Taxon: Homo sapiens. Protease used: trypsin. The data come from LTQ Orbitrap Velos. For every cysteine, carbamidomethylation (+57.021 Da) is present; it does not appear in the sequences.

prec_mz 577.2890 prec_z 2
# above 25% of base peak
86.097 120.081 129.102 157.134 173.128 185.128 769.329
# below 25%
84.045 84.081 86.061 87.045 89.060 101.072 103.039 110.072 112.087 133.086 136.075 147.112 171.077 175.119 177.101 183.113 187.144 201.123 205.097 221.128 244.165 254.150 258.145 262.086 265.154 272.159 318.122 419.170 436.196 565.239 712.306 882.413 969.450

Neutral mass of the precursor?
1152.563 Da, found by subtracting 1.00728 from the m/z and multiplying the difference by 2.

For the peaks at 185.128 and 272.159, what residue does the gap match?
The step is 87.031; serine (S) has residue mass 87.032 and matches it.

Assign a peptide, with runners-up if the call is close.
#1 ALSIGFETCR (99%)

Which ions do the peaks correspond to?
175.12: y1, 436.20: y3, 565.24: y4, 712.31: y5, 769.33: y6, 882.41: y7, 969.45: y8, 185.13: b2, 272.16: b3, 318.12: y2-NH3, 419.17: y3-NH3, 254.15: b3-H2O, 157.13: a2, 244.17: a3, 173.13: internal-LS-CO, 177.10: internal-GF-CO, 183.11: internal-LS-H2O, 201.12: internal-LS, 205.10: internal-GF, 258.15: internal-SIG, 262.09: internal-TC, 84.05: immonium E-H2O, 86.10: immonium L/I, 112.09: immonium R-NH3, 120.08: immonium F

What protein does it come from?
CD44 antigen (CD44, P16070), residues 69 to 78.

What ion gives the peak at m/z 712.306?
m/z 712.306 is y5: the last 5 residues (FETCR), charge 1+.

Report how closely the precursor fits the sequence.
From the calculated m/z, 577.2871, an error of +3.2 ppm follows.